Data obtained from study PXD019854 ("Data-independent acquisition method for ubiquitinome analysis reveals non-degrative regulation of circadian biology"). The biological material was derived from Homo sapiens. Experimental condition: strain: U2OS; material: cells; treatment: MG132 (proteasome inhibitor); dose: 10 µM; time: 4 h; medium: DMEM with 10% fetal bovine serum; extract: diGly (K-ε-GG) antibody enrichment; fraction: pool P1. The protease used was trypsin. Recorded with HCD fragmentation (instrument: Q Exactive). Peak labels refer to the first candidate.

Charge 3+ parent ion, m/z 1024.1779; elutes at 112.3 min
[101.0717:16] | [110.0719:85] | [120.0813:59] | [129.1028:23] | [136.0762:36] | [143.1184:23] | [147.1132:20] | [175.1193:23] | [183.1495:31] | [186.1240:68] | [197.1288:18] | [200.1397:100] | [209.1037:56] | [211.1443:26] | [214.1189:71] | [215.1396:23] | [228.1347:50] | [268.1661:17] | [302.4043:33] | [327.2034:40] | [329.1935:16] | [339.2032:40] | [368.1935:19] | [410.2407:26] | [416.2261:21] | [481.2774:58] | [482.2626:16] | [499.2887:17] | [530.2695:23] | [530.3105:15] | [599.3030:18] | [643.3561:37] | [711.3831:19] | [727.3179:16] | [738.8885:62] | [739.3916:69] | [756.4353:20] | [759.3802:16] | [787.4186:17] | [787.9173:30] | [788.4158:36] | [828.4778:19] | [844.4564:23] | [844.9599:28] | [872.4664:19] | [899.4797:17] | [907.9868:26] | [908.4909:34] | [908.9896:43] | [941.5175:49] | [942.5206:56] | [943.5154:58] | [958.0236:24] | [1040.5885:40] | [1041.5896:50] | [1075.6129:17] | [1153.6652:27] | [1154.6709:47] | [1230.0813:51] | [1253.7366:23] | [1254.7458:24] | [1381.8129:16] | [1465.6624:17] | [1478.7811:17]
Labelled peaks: imm(H) 110.0719, imm(F) 120.0813, y1 175.1193, a2 186.1240, b2 214.1189, b3 327.2034, b4-H2O 410.2407, b5-H2O 481.2774, b5-NH3 482.2626, b5 499.2887, y6 727.3179, y21^2+ 1230.0813, y12 1465.6624
Peptide candidates: {"NVLTAIPSELFSSFVNC[+57.0215]LTHLTC[+57.0215]SFGR": 0.90}
Chemical formula: C136H212N36O41S2
Precursor error: +2.2 ppm
Share of listed intensity explained: 26%
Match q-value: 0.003
Organism: Homo sapiens
Measured neutral mass: 3069.512 Da
Order not shown by the fragments: N1-V2, T4-A5, P7-V15, N16-L21, T22-G26